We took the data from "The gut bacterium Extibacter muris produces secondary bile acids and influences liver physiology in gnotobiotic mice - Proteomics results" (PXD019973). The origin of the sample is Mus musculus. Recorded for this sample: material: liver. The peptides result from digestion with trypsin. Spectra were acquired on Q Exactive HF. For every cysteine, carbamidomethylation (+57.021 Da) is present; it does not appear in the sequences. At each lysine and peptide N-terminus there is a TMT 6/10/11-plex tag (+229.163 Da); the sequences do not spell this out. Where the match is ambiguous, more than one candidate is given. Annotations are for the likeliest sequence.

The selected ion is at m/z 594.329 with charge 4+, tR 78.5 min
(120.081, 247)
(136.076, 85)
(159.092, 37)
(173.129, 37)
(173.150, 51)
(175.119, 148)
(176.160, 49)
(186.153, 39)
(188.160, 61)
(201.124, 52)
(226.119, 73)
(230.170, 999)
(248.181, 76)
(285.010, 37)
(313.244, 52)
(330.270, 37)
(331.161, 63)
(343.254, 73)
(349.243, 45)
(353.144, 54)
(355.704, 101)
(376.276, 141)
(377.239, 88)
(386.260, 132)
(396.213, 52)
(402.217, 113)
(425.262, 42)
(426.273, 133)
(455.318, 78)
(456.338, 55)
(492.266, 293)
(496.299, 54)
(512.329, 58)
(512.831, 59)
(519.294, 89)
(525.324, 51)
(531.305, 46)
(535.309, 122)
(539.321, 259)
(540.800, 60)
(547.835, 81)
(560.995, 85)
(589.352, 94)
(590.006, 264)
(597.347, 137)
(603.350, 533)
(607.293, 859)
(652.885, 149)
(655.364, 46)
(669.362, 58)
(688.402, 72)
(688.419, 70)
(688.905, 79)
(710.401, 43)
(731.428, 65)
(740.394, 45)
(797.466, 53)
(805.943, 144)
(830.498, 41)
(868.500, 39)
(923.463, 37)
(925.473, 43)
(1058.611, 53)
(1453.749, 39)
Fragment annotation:
| m/z | ion |
|---|---|
| 331.161 | y3+ |
| 688.419 | y4+ |
| 519.294 | y7++ |
| 590.006 | y11+++ |
| 377.239 | b1+ |
| 492.266 | b2+ |
| 607.293 | b3+ |
| 531.305 | b5++ |
| 669.362 | b7++ |
| 349.243 | a1+ |
| 731.428 | int. PKFE |
| 830.498 | int. PKFEV |
| 120.081 | immonium F |
| 230.170 | cleaved tag |
Top candidate: FDDPKFEVIDKPQS plus a sodium ion in place of a proton (+21.982 Da), site not determined
Confidence in the match: good
Organism: Mus musculus
Neutral mass: 2373.287 Da